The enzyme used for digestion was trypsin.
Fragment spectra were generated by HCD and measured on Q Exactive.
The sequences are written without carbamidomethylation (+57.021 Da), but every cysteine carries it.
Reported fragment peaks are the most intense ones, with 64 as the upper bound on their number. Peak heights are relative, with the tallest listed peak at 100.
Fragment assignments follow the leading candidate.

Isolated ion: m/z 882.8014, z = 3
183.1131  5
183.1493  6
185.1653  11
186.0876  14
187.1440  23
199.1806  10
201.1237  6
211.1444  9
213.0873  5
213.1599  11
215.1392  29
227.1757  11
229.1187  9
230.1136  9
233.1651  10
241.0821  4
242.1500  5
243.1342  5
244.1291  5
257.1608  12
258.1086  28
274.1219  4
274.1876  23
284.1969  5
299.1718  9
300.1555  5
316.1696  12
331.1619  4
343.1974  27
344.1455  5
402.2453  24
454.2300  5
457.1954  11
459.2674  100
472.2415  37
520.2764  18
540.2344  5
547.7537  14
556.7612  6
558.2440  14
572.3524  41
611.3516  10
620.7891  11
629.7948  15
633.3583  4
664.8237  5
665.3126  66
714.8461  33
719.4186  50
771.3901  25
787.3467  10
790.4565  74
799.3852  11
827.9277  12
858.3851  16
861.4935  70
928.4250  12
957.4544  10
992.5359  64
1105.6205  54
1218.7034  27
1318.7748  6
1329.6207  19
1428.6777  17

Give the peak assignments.
y4 at 459.27; y7 at 790.46; y8 at 861.49; y9 at 992.54; y10 at 1105.62; y6 at 719.42; y5 at 572.35; b4 at 472.24; b2 at 215.14; int. QE at 258.11; b3 at 343.20; y11 at 1218.70; a7 at 771.39; y3 at 402.25; a2 at 187.14; y2 at 274.19; b12 at 1329.62; b13 at 1428.68; int. GQ at 186.09; int. PTEET at 558.24; y2-NH3 at 257.16; b8 at 928.43; int. LMA at 316.17; int. VI-CO at 185.17; int. IL at 227.18; int. VI at 213.16; b7 at 799.39; int. EPTE at 457.20; int. IL-CO at 199.18; int. TQ at 230.11; int. QAV at 299.17; b4-H2O at 454.23; int. LQ at 242.15; int. AVI at 284.20; int. MAA at 274.12; int. TTQ at 331.16

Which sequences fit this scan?
TLQEPTEETTQAVILMAAFLGQVR, 99%

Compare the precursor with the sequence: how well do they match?
Calculated m/z 882.7984 implies an error of +3.4 ppm.

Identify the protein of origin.
Pantothenate synthetase (panC, B6ELE2), residues 250 to 273.

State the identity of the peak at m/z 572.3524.
Peak at m/z 572.3524, assigned y5: the last 5 residues (LGQVR), charge 1+.

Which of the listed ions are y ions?
y2, y3, y4, y5, y6, y7, y8, y9, y10 and y11.